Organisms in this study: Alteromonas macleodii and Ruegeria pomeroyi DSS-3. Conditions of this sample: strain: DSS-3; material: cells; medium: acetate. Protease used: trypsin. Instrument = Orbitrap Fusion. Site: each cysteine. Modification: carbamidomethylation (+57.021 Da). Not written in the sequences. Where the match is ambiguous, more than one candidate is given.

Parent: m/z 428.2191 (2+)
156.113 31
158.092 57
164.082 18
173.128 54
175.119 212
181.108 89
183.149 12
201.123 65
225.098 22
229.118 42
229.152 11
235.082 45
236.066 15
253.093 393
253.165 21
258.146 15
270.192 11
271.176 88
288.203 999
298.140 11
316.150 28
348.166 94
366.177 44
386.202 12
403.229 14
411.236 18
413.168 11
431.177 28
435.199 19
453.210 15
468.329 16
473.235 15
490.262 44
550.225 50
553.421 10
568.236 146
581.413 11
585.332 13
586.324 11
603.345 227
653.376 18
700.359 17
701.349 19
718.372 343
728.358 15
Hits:
1. HDLSDLR - 0.99
Formula: C35H58N12O13; Monoisotopic mass: 854.4246 Da; Mass error: -1.1 ppm; Share of listed intensity explained: 91%; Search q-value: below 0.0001; From protein: Acetyl-coenzyme A synthetase (acs, Q5LSF5); Species: Ruegeria pomeroyi
Explained peaks:
- 288.203: y2
- 253.093: b2
- 718.372: y6
- 603.345: y5
- 175.119: y1
- 568.236: b5
- 348.166: b3-18
- 271.176: y2-17
- 201.123: internal LS
- 158.092: y1-17
- 173.128: internal LS-28
- 550.225: b5-18
- 235.082: b2-18
- 490.262: y4
- 366.177: b3
- 229.118: internal DL
- 316.150: internal DLS
- 431.177: internal DLSD
- 225.098: a2
- 701.349: y6-17
- 435.199: b4-18
- 700.359: y6-18
- 473.235: y4-17
- 453.210: b4
- 403.229: y3
- 585.332: y5-18
- 386.202: y3-17
- 270.192: y2-18
- 298.140: internal DLS-18
- 586.324: y5-17